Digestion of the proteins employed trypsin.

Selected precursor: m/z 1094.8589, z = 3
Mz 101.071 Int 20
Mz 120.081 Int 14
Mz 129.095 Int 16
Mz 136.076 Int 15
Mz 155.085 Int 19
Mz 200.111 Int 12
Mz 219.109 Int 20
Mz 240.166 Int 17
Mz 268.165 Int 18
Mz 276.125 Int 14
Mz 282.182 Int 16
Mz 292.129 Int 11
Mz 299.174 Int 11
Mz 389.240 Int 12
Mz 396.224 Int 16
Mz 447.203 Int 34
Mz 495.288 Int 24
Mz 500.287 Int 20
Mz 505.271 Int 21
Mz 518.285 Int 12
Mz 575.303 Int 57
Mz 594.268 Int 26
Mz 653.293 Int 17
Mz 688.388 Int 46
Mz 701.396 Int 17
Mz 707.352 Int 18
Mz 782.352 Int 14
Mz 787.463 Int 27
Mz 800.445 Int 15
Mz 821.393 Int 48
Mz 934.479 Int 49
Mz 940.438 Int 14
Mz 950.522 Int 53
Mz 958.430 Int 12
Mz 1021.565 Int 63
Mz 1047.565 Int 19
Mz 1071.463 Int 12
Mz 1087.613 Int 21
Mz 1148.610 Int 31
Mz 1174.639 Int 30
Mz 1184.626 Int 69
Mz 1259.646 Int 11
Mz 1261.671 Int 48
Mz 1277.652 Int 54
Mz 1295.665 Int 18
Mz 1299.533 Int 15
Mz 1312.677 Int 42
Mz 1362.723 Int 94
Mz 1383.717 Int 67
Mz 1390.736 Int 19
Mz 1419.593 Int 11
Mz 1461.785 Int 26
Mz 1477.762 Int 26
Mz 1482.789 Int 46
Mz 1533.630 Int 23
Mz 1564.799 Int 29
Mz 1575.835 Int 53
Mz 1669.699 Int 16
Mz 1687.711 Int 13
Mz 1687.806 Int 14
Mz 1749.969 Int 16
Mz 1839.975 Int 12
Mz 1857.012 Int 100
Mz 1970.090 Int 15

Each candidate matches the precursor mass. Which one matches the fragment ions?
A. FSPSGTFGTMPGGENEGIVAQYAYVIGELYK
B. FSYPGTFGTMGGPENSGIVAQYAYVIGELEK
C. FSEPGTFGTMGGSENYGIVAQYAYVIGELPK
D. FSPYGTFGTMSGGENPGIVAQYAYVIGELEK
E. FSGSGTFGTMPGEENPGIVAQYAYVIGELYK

The peptide is FSPYGTFGTMSGGENPGIVAQYAYVIGELEK (D). How many b and y ions match? 0 for A, 14 for B, 1 for C, 17 for D and 1 for E.

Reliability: confident
Fragment annotation: 1184.626 y10; 1383.717 y12; 1021.565 y9; 575.303 y5; 950.522 y8; 688.388 y6; 1482.789 y13; 1312.677 y11; 787.463 y7; 1533.630 b15; 101.071 immonium Q; 268.165 int(PGI); 1295.665 y11-NH3; 653.293 b6; 1749.969 y16; 1669.699 b17-H2O; 136.076 immonium Y; 120.081 immonium F; 782.352 b7-H2O; 940.438 b9-H2O; 1687.711 b17; 518.285 y4; 389.240 y3; 958.430 b9; 1071.463 b10-H2O; 299.174 int(VAQ); 1419.593 b14
Likely interfering peptide: FAIPAINVTSSSTVVAALEAAR, 2+, precursor 1094.60. Ions: 500.287 b5; 701.396 y7; 1087.613 y11; 1174.639 y12; 1261.671 y13; 1362.723 y14; 1575.835 y16; 1857.012 y19; 1970.090 y20